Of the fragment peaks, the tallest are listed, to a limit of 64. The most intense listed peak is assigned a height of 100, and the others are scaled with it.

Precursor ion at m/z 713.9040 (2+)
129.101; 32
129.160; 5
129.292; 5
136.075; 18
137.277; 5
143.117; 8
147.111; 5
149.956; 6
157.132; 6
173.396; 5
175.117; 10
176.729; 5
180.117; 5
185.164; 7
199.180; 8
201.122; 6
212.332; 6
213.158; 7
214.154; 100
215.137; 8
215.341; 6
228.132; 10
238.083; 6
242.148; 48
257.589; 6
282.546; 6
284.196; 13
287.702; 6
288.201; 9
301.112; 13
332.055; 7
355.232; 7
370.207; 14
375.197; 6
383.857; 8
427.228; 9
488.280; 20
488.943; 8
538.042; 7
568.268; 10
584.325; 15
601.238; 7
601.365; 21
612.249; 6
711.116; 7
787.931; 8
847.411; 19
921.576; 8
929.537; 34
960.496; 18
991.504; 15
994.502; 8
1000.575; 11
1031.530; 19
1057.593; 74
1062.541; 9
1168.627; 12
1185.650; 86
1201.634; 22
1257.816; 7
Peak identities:
mz,ion
175.117,y1 +R
288.201,y2 +I
488.280,y4 +AE
601.365,y5 +I
929.537,y8 +SQI
1000.575,y9 +A
1057.593,y10 +G
1185.650,y11 +Q
242.148,b2 +[Carbamidomethyl]-AL
370.207,b3 +Q
427.228,b4 +G
1168.627,y11-NH3
584.325,y11-H2O++
568.268,b6-NH3
214.154,a2
355.232,internal-QII
Best match: [Carbamidomethyl]-ALQGASQIIAEIR
Estimated confidence: 0.65
Observed mass: 1425.793 Da

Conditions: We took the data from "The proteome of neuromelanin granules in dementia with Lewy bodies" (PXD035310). The sample comes from Homo sapiens. Exploratory study of the proteome of neuromelanin granules and the surrounding substantia nigra tissue, isolated by laser microdissection from post-mortem brains of dementia with Lewy bodies cases and healthy controls. Global label-free data-dependent proteomics was validated by targeted parallel reaction monitoring. Enzymatic digestion was performed using trypsin. The mass spectrometer used was Orbitrap Fusion Lumos, with HCD as the fragmentation method.